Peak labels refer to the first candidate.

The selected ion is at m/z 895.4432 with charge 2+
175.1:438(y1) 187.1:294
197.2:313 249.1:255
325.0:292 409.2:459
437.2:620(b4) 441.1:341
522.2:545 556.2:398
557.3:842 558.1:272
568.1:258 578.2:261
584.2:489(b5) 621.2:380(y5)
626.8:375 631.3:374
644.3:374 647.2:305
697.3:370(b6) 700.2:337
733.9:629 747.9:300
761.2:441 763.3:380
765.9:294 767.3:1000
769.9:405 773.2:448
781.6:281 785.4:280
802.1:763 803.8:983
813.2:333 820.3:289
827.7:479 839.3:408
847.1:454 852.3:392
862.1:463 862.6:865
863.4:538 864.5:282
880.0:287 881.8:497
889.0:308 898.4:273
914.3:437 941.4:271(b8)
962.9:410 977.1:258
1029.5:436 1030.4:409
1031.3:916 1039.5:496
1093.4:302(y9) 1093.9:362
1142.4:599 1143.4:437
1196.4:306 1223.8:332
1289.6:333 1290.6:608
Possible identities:
1) IADHFIDELDLSVM(ox)R - 90%
Modifications: oxidation on M14
Monoisotopic mass: 1788.8716 Da
Error: +0.1 ppm
Explained intensity: 10%
Cleavages seen: 6 of 14
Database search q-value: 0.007
Protein match: Uncharacterized protein (Tery_2286, Q112R3)
Protein positions: 139-153
Order taken from the database: I1-H4, D7-E8, L9-D10, L11-M14

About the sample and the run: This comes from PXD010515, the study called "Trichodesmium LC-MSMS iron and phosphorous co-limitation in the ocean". The sample comes from Trichodesmium erythraeum IMS101. Protease for the digest: trypsin. The instrument in this experiment was Orbitrap Fusion. Fragment tolerance: 0.5 m/z.